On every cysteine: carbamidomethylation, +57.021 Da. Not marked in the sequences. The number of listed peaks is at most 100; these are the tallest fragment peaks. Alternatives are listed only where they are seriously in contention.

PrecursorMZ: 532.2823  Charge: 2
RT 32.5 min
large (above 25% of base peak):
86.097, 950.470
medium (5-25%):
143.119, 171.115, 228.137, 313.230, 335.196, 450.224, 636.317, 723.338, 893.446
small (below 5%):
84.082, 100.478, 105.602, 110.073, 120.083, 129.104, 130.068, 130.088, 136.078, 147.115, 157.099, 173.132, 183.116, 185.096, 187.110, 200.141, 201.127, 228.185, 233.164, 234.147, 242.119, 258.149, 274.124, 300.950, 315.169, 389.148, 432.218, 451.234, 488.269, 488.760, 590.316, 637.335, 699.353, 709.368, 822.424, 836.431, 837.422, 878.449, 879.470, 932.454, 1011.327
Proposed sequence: IGGLSWDTSK
Probability correct: 99%
Modifications: none | Monoisotopic mass: 1062.5346 Da | Mass error: +14.5 ppm | Matched intensity: 83% | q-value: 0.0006 | Protein match: Heterogeneous nuclear ribonucleoprotein D-like (HNRNPDL, O14979) | Location: 152-161 | Species: Homo sapiens | Peptide ends: one end was not made by the enzyme | Order not shown by the fragments: S5-W6
Annotated peaks: 147.115 y1 +K, 234.147 y2 +S, 335.196 y3 +T, 450.224 y4 +D, 723.338 y6 +SW, 836.431 y7 +L, 893.446 y8 +G, 950.470 y9 +G, 171.115 b2 +IG, 228.137 b3 +G, 129.104 y1-H2O, 130.088 y1-NH3, 432.218 y4-H2O, 932.454 y9-H2O, 143.119 a2, 200.141 a3, 173.132 int(LS-CO), 183.116 int(LS-H2O), 201.127 int(LS), 258.149 int(GLS), 274.124 int(SW), 315.169 int(GGLS), 389.148 int(SWD), 84.082 K-NH3 immonium, 86.097 L/I immonium

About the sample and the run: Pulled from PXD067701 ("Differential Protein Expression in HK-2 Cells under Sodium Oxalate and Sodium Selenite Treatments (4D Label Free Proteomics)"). Sample origin: Homo sapiens. Protein cleavage by trypsin. Data were collected with HCD fragmentation on Q Exactive.